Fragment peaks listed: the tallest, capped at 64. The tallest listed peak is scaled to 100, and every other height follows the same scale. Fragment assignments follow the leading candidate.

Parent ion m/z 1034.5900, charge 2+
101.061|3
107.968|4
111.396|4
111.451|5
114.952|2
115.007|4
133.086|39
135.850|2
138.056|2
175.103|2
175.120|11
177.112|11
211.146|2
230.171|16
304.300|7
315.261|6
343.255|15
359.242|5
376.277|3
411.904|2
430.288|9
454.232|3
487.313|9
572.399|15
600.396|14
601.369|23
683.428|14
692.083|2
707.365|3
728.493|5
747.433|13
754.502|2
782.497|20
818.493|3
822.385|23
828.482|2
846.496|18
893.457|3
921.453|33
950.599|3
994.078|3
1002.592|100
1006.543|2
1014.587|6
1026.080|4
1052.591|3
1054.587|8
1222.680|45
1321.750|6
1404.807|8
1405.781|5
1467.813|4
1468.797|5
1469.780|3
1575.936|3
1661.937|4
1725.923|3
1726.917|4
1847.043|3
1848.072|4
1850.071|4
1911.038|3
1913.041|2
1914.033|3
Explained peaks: 175.120 y1+ +R | 359.242 y3+ +AL | 601.369 y5+ +LE | 1054.587 y9+ | 1222.680 y11+ +PA | 1321.750 y12+ +V | 1468.797 y13+ +M[Oxidation] | 1725.923 y16+ +SGI | 343.255 b1+ +[TMT6plex]-L | 430.288 b2+ +S | 487.313 b3+ +G | 600.396 b4+ +I | 747.433 b5+ +M[Oxidation] | 846.496 b6+ +V | 1014.587 b8+ +PA | 1467.813 b12+ | 1661.937 y16-CH4SO+ | 683.428 b5-CH4SO+ | 782.497 b6-CH4SO+ | 828.482 b6-H2O+ | 315.261 a1+ | 572.399 a4+ | 1002.592 precursor-CH4SO++ | 1026.080 precursor-NH3++ | 454.232 int. PIQD | 230.171 cleaved tag | 1726.917 y16+ iso1
Candidate: [TMT6plex]-LSGIM[Oxidation]VPAPIQDLEALR
Confidence in the match: 0.99
Mods: a TMT 6/10/11-plex tag on the N-terminus and oxidation on M5 | Monoisotopic mass: 2067.1601 Da | Precursor mass error: +2.6 ppm | Intensity explained: 64% | Bonds covered: 10 of 16 | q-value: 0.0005 | Protein's organism: Rattus norvegicus | Neutral mass: 2067.165 Da

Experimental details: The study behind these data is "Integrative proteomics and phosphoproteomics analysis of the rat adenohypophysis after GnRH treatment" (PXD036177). The sample derives from Rattus norvegicus. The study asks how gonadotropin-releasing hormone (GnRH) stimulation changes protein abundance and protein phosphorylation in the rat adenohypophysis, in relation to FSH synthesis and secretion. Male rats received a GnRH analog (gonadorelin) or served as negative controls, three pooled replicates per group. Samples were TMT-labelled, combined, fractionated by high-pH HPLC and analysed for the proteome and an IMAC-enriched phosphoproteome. Experimental condition: material: adenohypophysis; multiplexed conditions: negative control and GnRH (gonadorelin) treated. The digesting enzyme was trypsin. Fragmentation was carried out by HCD, with Q Exactive HF as the instrument.